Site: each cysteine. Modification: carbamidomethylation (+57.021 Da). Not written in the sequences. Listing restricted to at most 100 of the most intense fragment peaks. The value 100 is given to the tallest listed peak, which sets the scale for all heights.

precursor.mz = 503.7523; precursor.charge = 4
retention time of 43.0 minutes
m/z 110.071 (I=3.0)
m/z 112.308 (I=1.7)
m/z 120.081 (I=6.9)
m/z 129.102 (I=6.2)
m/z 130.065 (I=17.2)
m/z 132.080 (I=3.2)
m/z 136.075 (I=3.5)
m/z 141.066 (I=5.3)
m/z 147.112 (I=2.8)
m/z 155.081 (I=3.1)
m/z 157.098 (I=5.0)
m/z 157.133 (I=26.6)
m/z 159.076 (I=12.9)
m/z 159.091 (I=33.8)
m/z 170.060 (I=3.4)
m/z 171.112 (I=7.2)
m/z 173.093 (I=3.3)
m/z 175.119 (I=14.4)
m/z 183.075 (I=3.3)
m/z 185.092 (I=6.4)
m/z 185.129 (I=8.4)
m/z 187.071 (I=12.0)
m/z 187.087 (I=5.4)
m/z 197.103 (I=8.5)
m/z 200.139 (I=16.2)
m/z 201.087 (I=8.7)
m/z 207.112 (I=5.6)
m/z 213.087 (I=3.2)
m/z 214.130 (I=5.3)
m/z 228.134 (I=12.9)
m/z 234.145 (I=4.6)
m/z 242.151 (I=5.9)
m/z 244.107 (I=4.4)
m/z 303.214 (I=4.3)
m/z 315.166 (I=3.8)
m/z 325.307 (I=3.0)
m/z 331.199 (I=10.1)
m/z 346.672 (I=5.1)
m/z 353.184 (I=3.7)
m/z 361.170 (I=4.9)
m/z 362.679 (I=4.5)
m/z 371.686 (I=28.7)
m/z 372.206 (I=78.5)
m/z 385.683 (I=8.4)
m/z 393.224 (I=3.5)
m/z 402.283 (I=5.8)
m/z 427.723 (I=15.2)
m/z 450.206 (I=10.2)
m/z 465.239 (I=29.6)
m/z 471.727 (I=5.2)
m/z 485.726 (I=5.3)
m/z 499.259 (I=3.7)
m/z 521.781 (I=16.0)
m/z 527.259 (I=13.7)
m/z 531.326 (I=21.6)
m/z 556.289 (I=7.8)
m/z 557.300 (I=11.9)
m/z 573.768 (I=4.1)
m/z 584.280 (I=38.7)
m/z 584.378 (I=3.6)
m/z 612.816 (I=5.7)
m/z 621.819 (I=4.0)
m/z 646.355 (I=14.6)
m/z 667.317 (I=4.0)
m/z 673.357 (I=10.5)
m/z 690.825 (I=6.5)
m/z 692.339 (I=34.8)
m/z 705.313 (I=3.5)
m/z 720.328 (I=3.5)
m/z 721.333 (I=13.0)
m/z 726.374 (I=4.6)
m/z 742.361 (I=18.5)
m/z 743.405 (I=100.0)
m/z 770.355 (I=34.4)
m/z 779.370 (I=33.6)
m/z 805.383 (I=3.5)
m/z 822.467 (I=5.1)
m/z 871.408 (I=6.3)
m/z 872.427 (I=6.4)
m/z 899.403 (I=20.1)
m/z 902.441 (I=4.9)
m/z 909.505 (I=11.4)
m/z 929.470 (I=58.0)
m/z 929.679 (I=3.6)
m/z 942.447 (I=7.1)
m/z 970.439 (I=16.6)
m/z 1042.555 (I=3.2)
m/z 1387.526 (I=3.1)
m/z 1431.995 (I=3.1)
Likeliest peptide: GRPSEGWEAIGEPDEVKR
Certainty: confident
Not ruled out: none found
Mods: none | Formula: C86H134N26O30 | Calculated monoisotopic mass: 2010.9759 Da | Error: +2.1 ppm | Intensity explained: 68% | Bond coverage: 13 of 17 | From protein: Transcription elongation factor SPT6 (SPT6, S8ESH5) | Location: 555-572 | Species: Toxoplasma gondii | Observed mass: 2010.980 Da | Residues the ladder does not order: G1-R2, P3-E5, G11-E12
Fragment assignments: 175.119 [y(1) +R]; 303.214 [y(2) +K]; 402.283 [y(3) +V]; 531.326 [y(4) +E]; 646.355 [y(5) +D]; 743.405 [y(6) +P]; 372.206 [y(6) 2+]; 929.470 [y(8) +GE]; 465.239 [y(8) 2+]; 1042.555 [y(9) +I]; 521.781 [y(9) 2+]; 557.300 [y(10) 2+ +A]; 621.819 [y(11) 2+ +E]; 214.130 [b(2) +GR]; 527.259 [b(5) +PSE]; 584.280 [b(6) +G]; 770.355 [b(7) +W]; 385.683 [b(7) 2+]; 899.403 [b(8) +E]; 450.206 [b(8) 2+]; 970.439 [b(9) +A]; 485.726 [b(9) 2+]; 315.166 [y(5)-NH3 2+]; 726.374 [y(6)-NH3]; 427.723 [y(7)-H2O 2+]; 612.816 [y(11)-H2O 2+]; 197.103 [b(2)-NH3]; 742.361 [a(7)]; 871.408 [a(8)]; 942.447 [a(9)]; 157.098 [int PS-CO]; 157.133 [int AI-CO]; 159.076 [int EG-CO]; 171.112 [int IG]; 173.093 [int EA-CO]; 183.075 [int EA-H2O]; 185.092 [int PS]; 185.129 [int AI]; 187.071 [int EG]; 201.087 [int EA]; 213.087 [int PD]; 242.151 [int AIG]; 244.107 [int GW]; 159.091 [Imm-W]

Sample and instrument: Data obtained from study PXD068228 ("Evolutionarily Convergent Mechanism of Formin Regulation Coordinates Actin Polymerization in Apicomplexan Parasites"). The sample material stems from Toxoplasma gondii ME49. Recorded for this sample: strain: ME49; extract: in-gel tryptic digest. Proteolytic enzyme: trypsin. MS used: Orbitrap Eclipse.